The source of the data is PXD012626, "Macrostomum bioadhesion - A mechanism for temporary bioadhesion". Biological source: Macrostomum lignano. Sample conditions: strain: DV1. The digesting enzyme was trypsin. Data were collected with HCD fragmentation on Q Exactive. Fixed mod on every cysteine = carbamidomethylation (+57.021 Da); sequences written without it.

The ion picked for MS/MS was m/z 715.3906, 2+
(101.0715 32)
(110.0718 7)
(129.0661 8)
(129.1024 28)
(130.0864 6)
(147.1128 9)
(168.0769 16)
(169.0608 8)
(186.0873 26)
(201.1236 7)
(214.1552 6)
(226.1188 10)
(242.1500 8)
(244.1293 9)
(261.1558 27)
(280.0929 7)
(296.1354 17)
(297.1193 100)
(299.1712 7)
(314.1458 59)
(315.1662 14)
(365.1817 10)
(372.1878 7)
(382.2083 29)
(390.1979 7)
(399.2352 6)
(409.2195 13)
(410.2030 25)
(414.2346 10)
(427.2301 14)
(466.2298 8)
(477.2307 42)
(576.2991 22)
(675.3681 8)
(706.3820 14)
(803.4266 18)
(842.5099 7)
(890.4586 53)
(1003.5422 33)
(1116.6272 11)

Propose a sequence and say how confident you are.
QGQIISGAVVSENK
Confidence: confident, 99%
Other possibilities: none close

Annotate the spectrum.
101.0715 a1
129.0661 GA internal
129.1024 y1-H2O
130.0864 y1-NH3
147.1128 y1
168.0769 b2-H2O
169.0608 b2-NH3
186.0873 b2
201.1236 IS internal
214.1552 QI-CO internal
242.1500 QI internal
244.1293 y2-NH3
261.1558 y2
296.1354 b3-H2O
297.1193 b3-NH3
299.1712 GQI internal
314.1458 b3
315.1662 SGAV internal
372.1878 y3-H2O
390.1979 y3
399.2352 a4
409.2195 b4-H2O
410.2030 b4-NH3
427.2301 b4
477.2307 y4
576.2991 y5
675.3681 y6
706.3820 precursor-H2O^2
803.4266 y8
890.4586 y9
1003.5422 y10
1116.6272 y11

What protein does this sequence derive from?
Death-associated protein 1 (A0A1I8HH18), residues 67 to 80 (shared; other genes: 3).

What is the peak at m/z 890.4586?
The ion at m/z 890.4586 is y9, corresponding to the last 9 residues (SGAVVSENK), charge 1+.